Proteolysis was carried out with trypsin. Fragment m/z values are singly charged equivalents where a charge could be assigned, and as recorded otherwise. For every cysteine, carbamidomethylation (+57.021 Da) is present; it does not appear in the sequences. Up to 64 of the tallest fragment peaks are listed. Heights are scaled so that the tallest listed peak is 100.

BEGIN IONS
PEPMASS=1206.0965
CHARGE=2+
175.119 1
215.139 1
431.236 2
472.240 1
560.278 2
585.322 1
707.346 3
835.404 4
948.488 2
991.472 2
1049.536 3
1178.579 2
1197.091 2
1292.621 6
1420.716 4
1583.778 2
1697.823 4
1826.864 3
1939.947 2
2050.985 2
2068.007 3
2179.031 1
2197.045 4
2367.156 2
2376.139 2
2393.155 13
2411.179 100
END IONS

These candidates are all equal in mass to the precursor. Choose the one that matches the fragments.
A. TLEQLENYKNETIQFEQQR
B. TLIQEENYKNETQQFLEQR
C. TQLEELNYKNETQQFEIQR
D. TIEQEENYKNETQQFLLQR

Choose A, TLEQLENYKNETIQFEQQR.

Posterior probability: 99%
Peak labels: 175.119 [y1]; 215.139 [b2]; 431.236 [y3]; 472.240 [b4]; 560.278 [y4]; 585.322 [b5]; 707.346 [y5]; 835.404 [y6]; 948.488 [y7]; 991.472 [b8]; 1049.536 [y8]; 1178.579 [y9]; 1197.091 [parent-H2O 2+]; 1292.621 [y10]; 1420.716 [y11]; 1583.778 [y12]; 1697.823 [y13]; 1826.864 [y14]; 1939.947 [y15]; 2050.985 [y16-NH3]; 2068.007 [y16]; 2179.031 [y17-H2O]; 2197.045 [y17]; 2411.179 [parent]